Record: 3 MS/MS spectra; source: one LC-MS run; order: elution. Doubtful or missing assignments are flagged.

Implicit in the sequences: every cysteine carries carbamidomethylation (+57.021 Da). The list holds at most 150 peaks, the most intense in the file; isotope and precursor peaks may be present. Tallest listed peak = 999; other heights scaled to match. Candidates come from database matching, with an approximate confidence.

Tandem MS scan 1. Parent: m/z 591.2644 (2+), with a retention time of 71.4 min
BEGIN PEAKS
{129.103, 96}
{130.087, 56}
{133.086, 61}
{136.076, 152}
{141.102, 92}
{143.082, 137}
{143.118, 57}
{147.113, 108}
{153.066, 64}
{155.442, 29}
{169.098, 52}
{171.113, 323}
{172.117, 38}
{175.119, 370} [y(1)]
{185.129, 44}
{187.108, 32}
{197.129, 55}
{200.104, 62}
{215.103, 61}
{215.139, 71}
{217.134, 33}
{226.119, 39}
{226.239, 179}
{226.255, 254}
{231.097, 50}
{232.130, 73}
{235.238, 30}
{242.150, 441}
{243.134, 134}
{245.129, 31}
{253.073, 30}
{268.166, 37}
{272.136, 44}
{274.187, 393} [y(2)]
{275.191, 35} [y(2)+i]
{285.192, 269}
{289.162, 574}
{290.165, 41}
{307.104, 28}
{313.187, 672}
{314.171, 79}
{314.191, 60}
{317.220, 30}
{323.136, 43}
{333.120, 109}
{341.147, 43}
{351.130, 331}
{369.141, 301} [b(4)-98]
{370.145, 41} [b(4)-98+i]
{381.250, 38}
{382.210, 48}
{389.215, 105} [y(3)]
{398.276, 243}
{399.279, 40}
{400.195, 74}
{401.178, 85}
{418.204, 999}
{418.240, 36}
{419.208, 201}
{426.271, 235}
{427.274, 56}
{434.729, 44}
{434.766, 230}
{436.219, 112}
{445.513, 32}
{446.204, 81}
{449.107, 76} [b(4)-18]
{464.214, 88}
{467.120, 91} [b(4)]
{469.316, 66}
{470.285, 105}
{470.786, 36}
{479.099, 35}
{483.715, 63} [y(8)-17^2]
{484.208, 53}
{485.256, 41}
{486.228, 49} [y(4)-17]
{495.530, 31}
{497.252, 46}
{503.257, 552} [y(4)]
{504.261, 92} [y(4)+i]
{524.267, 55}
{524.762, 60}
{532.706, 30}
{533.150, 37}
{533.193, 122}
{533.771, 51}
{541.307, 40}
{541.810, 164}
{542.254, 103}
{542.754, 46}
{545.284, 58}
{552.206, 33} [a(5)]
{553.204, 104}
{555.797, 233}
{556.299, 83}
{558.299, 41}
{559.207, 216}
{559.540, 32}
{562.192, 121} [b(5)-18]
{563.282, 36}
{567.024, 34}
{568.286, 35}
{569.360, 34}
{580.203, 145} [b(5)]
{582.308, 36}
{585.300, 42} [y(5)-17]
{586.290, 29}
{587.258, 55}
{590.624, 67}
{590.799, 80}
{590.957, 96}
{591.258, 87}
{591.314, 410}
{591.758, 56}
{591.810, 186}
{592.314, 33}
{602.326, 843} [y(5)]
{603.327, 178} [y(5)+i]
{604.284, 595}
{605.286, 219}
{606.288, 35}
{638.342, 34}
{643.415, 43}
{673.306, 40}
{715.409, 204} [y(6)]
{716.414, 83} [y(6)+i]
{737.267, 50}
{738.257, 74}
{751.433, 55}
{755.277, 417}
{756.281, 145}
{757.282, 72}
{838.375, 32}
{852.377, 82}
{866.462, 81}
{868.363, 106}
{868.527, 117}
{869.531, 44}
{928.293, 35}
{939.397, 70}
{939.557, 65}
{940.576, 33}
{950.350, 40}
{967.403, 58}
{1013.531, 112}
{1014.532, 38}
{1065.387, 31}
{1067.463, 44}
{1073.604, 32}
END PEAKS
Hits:
1. [-17.0265]-QSS[+79.9663]TLVNDVR - low
2. [-17.0265]-QS[+79.9663]STLVNDVR - very low
3. [-17.0265]-QSST[+79.9663]LVNDVR - very low
Positional isomers that this scan does not fully resolve.

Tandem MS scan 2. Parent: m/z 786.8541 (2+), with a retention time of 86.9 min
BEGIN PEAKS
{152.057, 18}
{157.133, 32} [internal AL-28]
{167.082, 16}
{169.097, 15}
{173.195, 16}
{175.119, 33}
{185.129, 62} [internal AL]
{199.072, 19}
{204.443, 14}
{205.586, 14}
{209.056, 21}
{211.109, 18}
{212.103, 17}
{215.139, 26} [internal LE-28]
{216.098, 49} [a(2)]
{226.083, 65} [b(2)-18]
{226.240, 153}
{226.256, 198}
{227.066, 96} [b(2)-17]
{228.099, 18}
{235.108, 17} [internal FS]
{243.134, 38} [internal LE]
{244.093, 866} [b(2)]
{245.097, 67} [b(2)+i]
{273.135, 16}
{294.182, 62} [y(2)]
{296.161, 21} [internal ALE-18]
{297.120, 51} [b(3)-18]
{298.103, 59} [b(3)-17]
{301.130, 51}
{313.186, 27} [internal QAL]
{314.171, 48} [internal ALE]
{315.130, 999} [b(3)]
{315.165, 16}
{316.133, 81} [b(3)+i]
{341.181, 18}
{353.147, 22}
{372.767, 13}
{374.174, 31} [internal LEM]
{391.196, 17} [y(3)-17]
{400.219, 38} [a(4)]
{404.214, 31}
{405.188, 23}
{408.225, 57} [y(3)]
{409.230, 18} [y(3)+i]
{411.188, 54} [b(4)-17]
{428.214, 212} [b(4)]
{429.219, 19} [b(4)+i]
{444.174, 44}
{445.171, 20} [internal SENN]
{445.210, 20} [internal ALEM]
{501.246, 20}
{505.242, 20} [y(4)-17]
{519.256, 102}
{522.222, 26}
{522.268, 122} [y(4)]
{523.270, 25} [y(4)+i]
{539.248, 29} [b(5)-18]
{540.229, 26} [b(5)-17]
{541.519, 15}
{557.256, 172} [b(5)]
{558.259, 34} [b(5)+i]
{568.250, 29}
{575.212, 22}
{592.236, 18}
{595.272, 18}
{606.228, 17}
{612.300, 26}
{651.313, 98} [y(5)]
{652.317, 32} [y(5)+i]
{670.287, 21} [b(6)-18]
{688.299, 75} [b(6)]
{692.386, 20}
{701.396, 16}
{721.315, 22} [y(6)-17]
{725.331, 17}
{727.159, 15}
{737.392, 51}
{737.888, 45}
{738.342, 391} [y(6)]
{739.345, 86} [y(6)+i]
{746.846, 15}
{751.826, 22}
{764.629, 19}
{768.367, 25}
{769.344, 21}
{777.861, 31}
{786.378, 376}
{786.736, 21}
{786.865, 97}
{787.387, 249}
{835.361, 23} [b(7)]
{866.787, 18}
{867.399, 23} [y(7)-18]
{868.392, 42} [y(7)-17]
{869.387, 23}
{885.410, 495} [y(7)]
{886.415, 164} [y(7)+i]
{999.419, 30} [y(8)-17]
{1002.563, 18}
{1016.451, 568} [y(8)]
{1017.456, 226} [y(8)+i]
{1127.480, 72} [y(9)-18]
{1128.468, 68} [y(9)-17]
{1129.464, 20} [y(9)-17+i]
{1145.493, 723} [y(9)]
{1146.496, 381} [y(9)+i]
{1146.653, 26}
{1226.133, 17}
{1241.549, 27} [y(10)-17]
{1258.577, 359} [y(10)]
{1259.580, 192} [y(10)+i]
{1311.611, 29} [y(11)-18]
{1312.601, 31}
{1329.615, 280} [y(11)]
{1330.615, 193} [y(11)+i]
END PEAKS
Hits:
1. DQALEMFSENNFK - high
Modified residues: none
Chemical formula: C68H101N17O24S
Theoretical neutral mass: 1571.6926 Da

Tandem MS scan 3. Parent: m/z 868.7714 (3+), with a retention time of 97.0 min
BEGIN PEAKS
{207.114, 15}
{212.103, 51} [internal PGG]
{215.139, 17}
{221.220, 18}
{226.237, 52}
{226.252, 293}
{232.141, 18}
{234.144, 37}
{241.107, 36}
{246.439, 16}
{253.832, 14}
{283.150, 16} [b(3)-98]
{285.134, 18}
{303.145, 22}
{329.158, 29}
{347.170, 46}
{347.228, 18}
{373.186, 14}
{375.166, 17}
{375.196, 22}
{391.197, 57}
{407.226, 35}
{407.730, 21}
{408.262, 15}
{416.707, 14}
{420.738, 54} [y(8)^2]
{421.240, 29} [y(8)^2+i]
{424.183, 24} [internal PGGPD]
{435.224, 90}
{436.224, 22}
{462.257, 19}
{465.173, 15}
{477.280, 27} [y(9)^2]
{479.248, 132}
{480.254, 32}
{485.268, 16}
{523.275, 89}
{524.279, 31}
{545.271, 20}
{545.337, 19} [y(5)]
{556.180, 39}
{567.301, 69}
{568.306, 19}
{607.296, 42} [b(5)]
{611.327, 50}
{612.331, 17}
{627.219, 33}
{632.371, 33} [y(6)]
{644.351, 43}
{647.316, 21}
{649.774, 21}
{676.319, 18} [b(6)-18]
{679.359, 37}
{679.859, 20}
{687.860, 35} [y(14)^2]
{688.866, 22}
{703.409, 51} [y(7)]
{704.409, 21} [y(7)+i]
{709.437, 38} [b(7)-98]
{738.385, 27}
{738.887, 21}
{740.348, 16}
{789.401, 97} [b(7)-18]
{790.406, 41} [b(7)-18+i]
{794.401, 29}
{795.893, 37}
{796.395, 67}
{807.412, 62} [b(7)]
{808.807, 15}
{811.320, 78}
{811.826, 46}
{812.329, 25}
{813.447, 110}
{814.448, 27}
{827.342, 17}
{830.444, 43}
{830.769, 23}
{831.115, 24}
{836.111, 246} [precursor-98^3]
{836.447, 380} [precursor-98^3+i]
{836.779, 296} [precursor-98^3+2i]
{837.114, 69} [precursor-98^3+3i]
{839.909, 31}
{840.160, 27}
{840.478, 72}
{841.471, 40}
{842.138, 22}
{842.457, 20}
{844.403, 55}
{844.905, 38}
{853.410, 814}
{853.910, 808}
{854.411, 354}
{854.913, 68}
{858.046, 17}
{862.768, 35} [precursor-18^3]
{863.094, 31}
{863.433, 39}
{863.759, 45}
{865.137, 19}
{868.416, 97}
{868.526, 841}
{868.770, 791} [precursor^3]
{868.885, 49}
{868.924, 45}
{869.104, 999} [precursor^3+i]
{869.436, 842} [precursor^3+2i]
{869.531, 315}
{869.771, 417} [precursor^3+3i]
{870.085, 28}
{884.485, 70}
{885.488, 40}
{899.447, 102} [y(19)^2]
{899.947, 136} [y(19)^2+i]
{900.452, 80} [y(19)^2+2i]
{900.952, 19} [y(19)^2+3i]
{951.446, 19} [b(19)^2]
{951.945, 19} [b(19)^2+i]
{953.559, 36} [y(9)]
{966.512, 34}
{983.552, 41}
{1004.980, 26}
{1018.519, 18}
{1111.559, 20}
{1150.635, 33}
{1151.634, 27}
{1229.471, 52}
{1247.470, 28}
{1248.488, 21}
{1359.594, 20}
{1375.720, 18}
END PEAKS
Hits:
1. RGS[+79.9663]IISIPGGPDGGGSYIHASALVSR - fairly high
Modified residues: phosphorylation on S3
Chemical formula: C109H179N34O38P
Theoretical neutral mass: 2603.2857 Da

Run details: The analysed material came from Arabidopsis thaliana. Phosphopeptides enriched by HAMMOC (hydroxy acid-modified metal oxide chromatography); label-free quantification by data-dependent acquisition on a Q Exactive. The sample: strain: Col-0; genotype: wild type; material: root; treatment: abscisic acid (ABA); dose: 50 µM; time: 0 min; extract: phosphopeptide enrichment (HAMMOC). Proteins were proteolysed with trypsin. The mass spectrometer used was Q Exactive, with HCD as the fragmentation method.